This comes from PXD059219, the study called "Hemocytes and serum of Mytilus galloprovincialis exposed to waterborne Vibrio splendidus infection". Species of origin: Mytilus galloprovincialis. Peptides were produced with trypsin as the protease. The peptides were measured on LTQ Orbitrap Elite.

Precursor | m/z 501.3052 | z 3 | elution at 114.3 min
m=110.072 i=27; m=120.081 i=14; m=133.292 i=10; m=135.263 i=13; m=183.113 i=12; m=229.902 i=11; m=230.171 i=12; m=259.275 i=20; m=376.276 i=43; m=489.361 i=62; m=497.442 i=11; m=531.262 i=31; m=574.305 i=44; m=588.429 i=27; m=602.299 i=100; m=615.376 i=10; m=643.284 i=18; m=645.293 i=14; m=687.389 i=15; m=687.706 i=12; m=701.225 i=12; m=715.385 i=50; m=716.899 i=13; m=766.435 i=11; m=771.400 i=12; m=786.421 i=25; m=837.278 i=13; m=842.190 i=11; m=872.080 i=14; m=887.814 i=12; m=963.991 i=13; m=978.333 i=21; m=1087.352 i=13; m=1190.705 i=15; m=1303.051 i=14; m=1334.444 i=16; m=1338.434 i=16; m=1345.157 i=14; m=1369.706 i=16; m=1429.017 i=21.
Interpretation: [TMT6plex]-EDGAIAQVLK[TMT6plex] 0.99
Modifications: a TMT 6/10/11-plex tag on the N-terminus and a TMT 6/10/11-plex tag on K10
Molecular formula: C61[13C]8H118N14[15N]2O20
Precursor mass error: +1.4 ppm
Share of listed intensity explained: 49%
Bond coverage: 7 of 9
Precursor neutral mass: 1500.894 Da
Fragment annotation:
m/z 376.276: y1 +K[TMT6plex]
m/z 489.361: y2 +L
m/z 588.429: y3 +V
m/z 531.262: b3 +[TMT6plex]-EDG
m/z 602.299: b4 +A
m/z 715.385: b5 +I
m/z 786.421: b6 +A
m/z 574.305: a4
m/z 687.389: a5
m/z 230.171: cleaved tag